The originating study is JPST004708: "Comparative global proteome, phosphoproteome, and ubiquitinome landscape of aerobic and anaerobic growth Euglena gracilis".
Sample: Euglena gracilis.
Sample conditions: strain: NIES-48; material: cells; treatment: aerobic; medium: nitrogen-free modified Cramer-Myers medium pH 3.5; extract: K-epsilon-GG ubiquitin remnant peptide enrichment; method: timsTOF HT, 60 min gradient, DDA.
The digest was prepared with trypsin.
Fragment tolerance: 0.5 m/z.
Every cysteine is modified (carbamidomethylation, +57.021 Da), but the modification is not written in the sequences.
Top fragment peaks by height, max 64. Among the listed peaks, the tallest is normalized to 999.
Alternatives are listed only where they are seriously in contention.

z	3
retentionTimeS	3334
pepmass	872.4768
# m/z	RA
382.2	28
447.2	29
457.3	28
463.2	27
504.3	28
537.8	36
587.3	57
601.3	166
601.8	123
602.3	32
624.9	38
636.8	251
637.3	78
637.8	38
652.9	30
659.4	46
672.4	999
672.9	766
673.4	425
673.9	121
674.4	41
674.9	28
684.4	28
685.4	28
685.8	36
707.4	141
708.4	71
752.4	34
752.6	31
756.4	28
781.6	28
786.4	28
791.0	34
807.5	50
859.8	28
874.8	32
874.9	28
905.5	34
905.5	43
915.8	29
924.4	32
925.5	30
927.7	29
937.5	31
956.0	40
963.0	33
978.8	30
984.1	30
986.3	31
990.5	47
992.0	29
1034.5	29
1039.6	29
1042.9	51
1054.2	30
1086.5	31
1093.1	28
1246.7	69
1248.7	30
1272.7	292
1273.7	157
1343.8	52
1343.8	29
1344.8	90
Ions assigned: 601.3 is b11(2+), 636.8 is b12(2+), 672.4 is y13(2+), 707.4 is y7, 708.4 is y7 iso1, 1246.7 is y12, 1272.7 is b12, 1273.7 is b12 iso1, 1343.8 is y13
Peptide call: KEVVEAVSVMEAPPMIVVGLVGYAK
P(correct): 90%
Mods: none
Elemental formula: C119H199N27O34S2
Calculated monoisotopic mass: 2614.4114 Da
Backbone bonds with an ion: 4 of 24
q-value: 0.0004
Neutral mass: 2614.409 Da
Order not shown by the fragments: K1-E11, P14-V18, G19-K25